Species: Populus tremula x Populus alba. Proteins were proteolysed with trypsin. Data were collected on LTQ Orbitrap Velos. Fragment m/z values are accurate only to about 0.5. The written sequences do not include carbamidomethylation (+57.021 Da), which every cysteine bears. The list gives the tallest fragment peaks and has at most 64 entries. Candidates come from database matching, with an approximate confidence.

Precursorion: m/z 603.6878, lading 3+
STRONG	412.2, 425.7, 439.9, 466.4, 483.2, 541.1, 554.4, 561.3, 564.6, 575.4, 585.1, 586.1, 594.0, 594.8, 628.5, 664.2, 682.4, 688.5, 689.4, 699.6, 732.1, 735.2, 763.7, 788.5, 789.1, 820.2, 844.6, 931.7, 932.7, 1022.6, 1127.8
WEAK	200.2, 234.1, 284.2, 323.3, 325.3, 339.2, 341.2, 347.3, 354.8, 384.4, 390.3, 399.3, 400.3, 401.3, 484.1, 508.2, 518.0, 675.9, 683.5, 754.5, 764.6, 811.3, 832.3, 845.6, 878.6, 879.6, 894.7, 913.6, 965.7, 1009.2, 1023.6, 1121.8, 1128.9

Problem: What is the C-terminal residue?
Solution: K, that is, lysine.

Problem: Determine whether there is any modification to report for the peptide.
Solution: The answer is no.

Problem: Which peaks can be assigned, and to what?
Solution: y2 +SK = 234.1; y3 +L = 347.3; y5 +DL = 575.4; y6 +L = 688.5; y8 +GV = 844.6; y9 +S = 931.7; y9^2 = 466.4; y11 +PV = 1127.8; y11^2 = 564.6; y12^2 +Q = 628.5; y13^2 +A = 664.2; y14^2 +A = 699.6; y15^2 +A = 735.2; y16^2 +G = 763.7; y17^2 +I = 820.2; b3 +GII = 284.2; b4 +G = 341.2; b5 +A = 412.2; b7 +AA = 554.4; b8 +Q = 682.4; b9^2 +P = 390.3; b10 +V = 878.6; b10^2 = 439.9; b11 +S = 965.7; b12 +G = 1022.6; b13 +V = 1121.8; b13^2 = 561.3; b16^2 +LDL = 732.1; b17^2 +L = 788.5; y9-H2O = 913.6; y16-H2O^2 = 754.5; b4-H2O = 323.3; b6 or b11^2 = 483.2; b8 iso1 = 683.5; y6 iso1 = 689.4; y8 iso1 = 845.6; b10 iso1 = 879.6; y9 iso1 = 932.7; b12 iso1 = 1023.6; y11 iso1 = 1128.9

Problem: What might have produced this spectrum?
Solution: {"GIIGAAAQPVSGVLDLLSK": 0.99}

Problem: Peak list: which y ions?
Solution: y2, y3, y5, y6, y8, y9, y11, y12, y13, y14, y15, y16 and y17.

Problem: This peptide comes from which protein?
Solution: Uncharacterized protein (POPTR_008G100600v4, A0ACC0SKU4, Populus trichocarpa), residues 3998 to 4016 (not unique: other genes encoding it, 2).